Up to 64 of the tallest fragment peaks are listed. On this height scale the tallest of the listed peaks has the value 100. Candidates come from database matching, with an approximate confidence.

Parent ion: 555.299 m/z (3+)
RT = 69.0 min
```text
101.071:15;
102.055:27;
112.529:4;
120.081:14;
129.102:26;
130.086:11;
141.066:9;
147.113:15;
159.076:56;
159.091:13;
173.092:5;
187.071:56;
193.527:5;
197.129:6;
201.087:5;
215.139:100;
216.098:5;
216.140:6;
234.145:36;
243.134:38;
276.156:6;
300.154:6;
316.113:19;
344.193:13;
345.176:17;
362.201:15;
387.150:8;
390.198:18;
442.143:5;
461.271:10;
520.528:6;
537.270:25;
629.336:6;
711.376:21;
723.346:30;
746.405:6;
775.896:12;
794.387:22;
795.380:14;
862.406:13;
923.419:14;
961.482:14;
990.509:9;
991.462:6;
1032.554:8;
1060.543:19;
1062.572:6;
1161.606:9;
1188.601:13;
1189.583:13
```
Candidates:
1. LEGAFRPFGEVVQSK - 0.99
PTMs: none
Calculated monoisotopic mass: 1662.8730 Da
Bonds covered: 9 of 14
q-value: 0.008
Observed mass: 1662.875 Da
Ions assigned:
| m/z | ion |
|---|---|
| 147.113 | y1 |
| 234.145 | y2 |
| 362.201 | y3 |
| 461.271 | y4 |
| 746.405 | y7 |
| 990.509 | y9 |
| 711.376 | y13++ |
| 775.896 | y14++ |
| 243.134 | b2 |
| 300.154 | b3 |
| 129.102 | y1-H2O |
| 130.086 | y1-NH3 |
| 344.193 | y3-H2O |
| 345.176 | y3-NH3 |
| 173.092 | y3-NH3++ |
| 215.139 | a2 |
| 101.071 | immonium Q |
| 102.055 | immonium E |
| 120.081 | immonium F |

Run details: Organisms in this study: Physcomitrium patens and Arabidopsis thaliana. Digestion: trypsin. Spectra were acquired on Q Exactive.